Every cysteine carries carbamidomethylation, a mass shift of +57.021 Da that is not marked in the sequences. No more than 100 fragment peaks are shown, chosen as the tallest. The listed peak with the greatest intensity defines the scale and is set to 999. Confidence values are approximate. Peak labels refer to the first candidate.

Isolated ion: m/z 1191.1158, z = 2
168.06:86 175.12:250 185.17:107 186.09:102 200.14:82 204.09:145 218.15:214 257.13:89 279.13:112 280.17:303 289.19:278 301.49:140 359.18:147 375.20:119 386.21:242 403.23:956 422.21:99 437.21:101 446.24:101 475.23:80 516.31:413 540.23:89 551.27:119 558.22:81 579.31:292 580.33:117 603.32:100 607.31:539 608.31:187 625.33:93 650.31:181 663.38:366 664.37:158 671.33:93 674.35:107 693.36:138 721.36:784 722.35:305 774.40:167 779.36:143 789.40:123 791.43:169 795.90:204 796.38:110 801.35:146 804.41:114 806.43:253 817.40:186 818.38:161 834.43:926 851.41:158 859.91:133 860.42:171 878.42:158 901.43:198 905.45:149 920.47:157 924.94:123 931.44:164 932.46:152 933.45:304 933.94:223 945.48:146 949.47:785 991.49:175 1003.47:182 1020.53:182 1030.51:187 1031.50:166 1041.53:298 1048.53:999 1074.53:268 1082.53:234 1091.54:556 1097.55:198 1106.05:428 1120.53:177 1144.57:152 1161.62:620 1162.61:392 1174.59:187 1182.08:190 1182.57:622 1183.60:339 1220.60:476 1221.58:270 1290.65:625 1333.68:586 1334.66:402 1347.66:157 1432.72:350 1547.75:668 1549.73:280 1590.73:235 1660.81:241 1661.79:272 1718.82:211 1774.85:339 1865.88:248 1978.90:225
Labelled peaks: y2 at 218.15, y3 at 289.19, int FIN at 375.20, y4-17 at 386.21, y4 at 403.23, int LGEH at 437.21, y5 at 516.31, y6 at 663.38, b12^2+ at 674.35, b13-18^2+ at 722.35, y7-17 at 774.40, y7 at 791.43, b14^2+ at 795.90, b15-17^2+ at 851.41, b15^2+ at 859.91, b15^2+ M+1 at 860.42, y8 at 920.47, b16-17^2+ at 924.94, b8-17 at 932.46, b16^2+ at 933.45, b8 at 949.47, b9-17 at 1031.50, b9 at 1048.53, y10-17 at 1074.53, b19^2+ at 1082.53, y10 at 1091.54, b10 at 1161.62, parent-18^2+ at 1182.08, parent-17^2+ at 1182.57, y11 at 1220.60, b11 at 1290.65, y12 at 1333.68, y13 at 1432.72, b15 at 1718.82, b16 at 1865.88
Possible peptides:
1. RLGEHNIEVLEGNEQFINAAK, good
Modified residues: none
Molecular formula: C103H165N31O34
Precursor mass error: +1.5 ppm
Explained intensity: 46%
Precursor neutral mass: 2380.217 Da
Cleavage: one end was not made by the enzyme
Order not shown by the fragments: R1-E8, A20-K21

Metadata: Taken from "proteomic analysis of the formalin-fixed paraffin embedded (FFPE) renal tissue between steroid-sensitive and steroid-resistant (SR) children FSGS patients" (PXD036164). The biological source of the sample is Homo sapiens. The protein sample was treated with trypsin for digestion. These are HCD spectra acquired on Q Exactive HF.